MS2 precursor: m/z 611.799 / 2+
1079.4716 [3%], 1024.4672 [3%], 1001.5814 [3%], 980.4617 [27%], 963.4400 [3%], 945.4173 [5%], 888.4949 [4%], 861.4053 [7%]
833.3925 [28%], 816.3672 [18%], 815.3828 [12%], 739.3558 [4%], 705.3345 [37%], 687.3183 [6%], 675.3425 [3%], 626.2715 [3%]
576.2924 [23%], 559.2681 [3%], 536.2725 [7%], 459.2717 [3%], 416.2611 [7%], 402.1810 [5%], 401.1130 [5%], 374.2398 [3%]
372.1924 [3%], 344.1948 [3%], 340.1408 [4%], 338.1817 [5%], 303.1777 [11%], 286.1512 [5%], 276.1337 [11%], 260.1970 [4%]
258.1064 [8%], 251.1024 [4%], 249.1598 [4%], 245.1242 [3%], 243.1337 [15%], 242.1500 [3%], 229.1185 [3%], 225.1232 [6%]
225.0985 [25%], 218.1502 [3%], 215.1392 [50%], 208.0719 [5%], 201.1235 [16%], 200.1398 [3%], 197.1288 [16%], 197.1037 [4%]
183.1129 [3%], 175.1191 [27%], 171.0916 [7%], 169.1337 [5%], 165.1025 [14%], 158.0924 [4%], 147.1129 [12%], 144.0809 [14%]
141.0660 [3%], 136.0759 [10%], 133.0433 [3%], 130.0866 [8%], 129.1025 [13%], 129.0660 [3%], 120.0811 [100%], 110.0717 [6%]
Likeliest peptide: ELFQEC(cam)LQR [99%]
Elemental formula: C52H83N15O17S | Explained intensity: 62% | Cleavages seen: 7 of 8 | Stretches of unproven order: E1-L2
Peak labels:
immonium F	120.0811
immonium C(cam)	133.0433
y1-NH3	158.0924
y1	175.1191
a2	215.1392
b2-H2O	225.1232
internal-LQ	242.1500
b2	243.1337
internal-QE	258.1064
internal-FQ	276.1337
y2-NH3	286.1512
y2	303.1777
b3-H2O	372.1924
internal-C(cam)LQ	402.1810
y3	416.2611
y4-NH3	559.2681
y4	576.2924
y5-H2O	687.3183
y5	705.3345
y6-H2O	815.3828
y6-NH3	816.3672
y6	833.3925
y7-NH3	963.4400
y7	980.4617

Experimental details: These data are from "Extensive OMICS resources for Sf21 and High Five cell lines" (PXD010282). Species listed for the study: Spodoptera frugiperda and Trichoplusia ni. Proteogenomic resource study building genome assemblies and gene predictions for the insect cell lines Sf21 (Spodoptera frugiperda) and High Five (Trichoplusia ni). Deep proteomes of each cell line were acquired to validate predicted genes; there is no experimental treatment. Protease: trypsin. Multiply charged fragments may be listed at their singly charged m/z, since the data were charge-deconvoluted.